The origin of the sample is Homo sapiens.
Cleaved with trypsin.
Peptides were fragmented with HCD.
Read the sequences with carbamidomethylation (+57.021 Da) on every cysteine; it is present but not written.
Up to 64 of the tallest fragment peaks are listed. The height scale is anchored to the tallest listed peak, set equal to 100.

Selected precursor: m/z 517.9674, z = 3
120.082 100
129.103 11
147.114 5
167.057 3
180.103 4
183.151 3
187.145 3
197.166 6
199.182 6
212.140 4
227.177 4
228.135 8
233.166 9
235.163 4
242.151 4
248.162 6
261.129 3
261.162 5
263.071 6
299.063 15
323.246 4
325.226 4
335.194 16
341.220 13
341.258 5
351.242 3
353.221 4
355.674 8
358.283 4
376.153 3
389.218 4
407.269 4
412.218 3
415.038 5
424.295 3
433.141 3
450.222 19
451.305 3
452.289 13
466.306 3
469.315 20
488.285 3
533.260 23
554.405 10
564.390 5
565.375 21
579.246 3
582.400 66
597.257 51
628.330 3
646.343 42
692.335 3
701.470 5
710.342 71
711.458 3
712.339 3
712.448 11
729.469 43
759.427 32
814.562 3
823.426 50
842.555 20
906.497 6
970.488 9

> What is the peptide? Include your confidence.
KLVQLFLLM[Oxidation]DSTK [confident, 99%]

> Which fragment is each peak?
120.082 imm. F; 129.103 y1-H2O; 147.114 y1; 199.182 internal LL-CO; 227.177 internal LL; 228.135 internal VQ; 233.166 internal LF-CO; 235.163 b4^2+; 242.151 internal QL; 248.162 y2; 261.129 internal LM[Oxidation]; 261.162 internal LF; 263.071 internal M[Oxidation]D; 323.246 b3-H2O; 335.194 y3; 341.220 internal LVQ; 341.258 b3; 355.674 y6^2+; 376.153 internal LM[Oxidation]D; 389.218 internal QLF; 412.218 y7^2+; 450.222 y4; 451.305 b4-H2O; 452.289 b4-NH3; 469.315 b4; 488.285 internal VQLF; 533.260 y5-CH4SO; 554.405 a5; 564.390 b5-H2O; 565.375 b5-NH3; 579.246 y5-H2O; 582.400 b5; 597.257 y5; 646.343 y6-CH4SO; 692.335 y6-H2O; 701.470 a6; 710.342 y6; 711.458 b6-H2O; 712.448 b6-NH3; 729.469 b6; 759.427 y7-CH4SO; 814.562 a7; 823.426 y7; 842.555 b7; 906.497 y8-CH4SO; 970.488 y8

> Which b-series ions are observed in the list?
b3, b4, b5, b6 and b7.

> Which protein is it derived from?
Melanoma-associated antigen E1 (MAGEE1, Q9HCI5), residues 751 to 763.